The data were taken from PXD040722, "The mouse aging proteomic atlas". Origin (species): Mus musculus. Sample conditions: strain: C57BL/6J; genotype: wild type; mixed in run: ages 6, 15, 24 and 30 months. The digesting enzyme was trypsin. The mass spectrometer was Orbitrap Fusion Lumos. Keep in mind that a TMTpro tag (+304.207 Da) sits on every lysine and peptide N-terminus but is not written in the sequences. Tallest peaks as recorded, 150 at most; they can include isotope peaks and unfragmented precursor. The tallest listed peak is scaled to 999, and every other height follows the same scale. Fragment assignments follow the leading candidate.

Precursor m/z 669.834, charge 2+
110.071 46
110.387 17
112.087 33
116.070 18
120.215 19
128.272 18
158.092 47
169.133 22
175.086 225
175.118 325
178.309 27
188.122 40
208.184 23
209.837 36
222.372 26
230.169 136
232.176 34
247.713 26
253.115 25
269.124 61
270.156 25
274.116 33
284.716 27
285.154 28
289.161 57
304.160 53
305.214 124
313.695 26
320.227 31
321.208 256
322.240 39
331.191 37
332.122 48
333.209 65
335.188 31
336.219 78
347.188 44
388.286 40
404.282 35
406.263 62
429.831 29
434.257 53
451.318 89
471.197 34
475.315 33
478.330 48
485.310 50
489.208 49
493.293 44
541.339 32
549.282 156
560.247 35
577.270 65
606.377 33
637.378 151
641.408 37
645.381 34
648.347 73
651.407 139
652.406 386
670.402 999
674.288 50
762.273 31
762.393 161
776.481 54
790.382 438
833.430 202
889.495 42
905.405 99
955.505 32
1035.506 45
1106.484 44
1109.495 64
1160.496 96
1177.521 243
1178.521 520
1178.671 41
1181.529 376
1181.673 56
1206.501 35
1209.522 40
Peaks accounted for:
175.118	y1 +R
304.160	y2 +E
577.270	y4 +AW(+15.99)
790.382	y6 +VN
905.405	y7 +D
434.257	b1 +E
549.282	b2 +D
648.347	b3 +V
762.393	b4 +N
833.430	b5 +A
1035.506	b6 +W(+15.99)
158.092	y1-NH3
489.208	y3-NH3
560.247	y4-NH3
674.288	y5-NH3
406.263	a1
285.154	internal-VNA
112.087	immonium R-NH3
305.214	tag ion
Leading candidate: EDVNAW(+15.99)ER
P(correct): 90%
Modified residues: oxidation on W6 | Formula: C51[13C]7H88N14[15N]2O20 | Intensity explained: 28% | Bond coverage: 7 of 7 | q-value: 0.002 | Neutral mass: 1337.653 Da | Order taken from the database: none